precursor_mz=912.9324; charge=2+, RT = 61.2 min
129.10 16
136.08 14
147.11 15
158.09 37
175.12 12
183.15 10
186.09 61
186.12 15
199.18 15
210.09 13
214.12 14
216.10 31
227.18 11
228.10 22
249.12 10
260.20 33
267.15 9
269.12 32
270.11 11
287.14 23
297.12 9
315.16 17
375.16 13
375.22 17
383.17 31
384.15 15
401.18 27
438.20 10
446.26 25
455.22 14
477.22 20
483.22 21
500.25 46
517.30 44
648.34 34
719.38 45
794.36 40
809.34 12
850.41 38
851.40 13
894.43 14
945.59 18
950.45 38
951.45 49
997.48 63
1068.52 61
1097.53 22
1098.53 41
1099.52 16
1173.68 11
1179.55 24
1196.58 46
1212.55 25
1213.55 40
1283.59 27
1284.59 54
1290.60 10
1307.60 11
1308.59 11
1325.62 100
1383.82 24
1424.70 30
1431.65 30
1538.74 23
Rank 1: NATNVEQAFMAMAADIK (99%)
Modifications: none | Theoretical neutral mass: 1823.8546 Da | Error: -2.4 ppm | Cleavages seen: 15 of 16 | Stretches of unproven order: N1-A2
Ion assignments: 129.10 y1-H2O; 147.11 y1; 158.09 a2; 186.09 b2; 186.12 int. NV-CO; 214.12 int. NV; 216.10 int. TN; 260.20 y2; 269.12 b3-H2O; 270.11 b3-NH3; 287.14 b3; 315.16 int. TNV; 375.22 y3; 383.17 b4-H2O; 384.15 b4-NH3; 401.18 b4; 446.26 y4; 483.22 b5-NH3; 500.25 b5; 517.30 y5; 648.34 y6; 719.38 y7; 850.41 y8; 997.48 y9; 1068.52 y10; 1179.55 y11-NH3; 1196.58 y11; 1307.60 y12-H2O; 1308.59 b12; 1325.62 y12; 1424.70 y13; 1538.74 y14

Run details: Digest: trypsin. Spectra were acquired on Q Exactive HF.